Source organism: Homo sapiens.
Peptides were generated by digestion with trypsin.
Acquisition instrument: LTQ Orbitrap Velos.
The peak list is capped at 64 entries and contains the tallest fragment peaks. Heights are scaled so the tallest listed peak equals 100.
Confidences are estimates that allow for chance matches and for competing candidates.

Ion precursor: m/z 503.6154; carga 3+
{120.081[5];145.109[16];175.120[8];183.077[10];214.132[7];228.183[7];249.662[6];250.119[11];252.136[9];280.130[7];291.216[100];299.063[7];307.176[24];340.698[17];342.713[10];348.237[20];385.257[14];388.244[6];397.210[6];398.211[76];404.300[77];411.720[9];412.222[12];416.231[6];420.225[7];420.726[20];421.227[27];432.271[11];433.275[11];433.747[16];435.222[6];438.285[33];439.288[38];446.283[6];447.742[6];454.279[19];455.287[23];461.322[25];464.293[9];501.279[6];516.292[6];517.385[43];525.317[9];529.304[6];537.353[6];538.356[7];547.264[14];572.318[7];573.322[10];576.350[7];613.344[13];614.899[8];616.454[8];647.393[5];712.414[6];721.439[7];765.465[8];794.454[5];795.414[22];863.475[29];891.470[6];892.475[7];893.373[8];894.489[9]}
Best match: [Acetyl]-GT[Phospho]PQK[iTRAQ4plex]DVIIK[iTRAQ4plex], 99%
Precursor mass error: -0.7 ppm
Share of listed intensity explained: 43%
Bond coverage: 5 of 9
Neutral mass: 1507.824 Da
Order not shown by the fragments: G1-T2, P3-D6
Peak annotations:
y1: 291.216
y2: 404.300
y3: 517.385
y4: 616.454
y8^2: 614.899
b2-H3PO4: 183.077
b3-H3PO4: 280.130
b5-H3PO4^2: 340.698
b6-H3PO4: 795.414
b6-H3PO4^2: 398.211
b7-H3PO4: 894.489
b7-H3PO4^2: 447.742
int. QK[iTRAQ4plex]D: 516.292
int. PQK[iTRAQ4plex]D: 613.344
int. PQK[iTRAQ4plex]DV: 712.414
cleaved tag: 145.109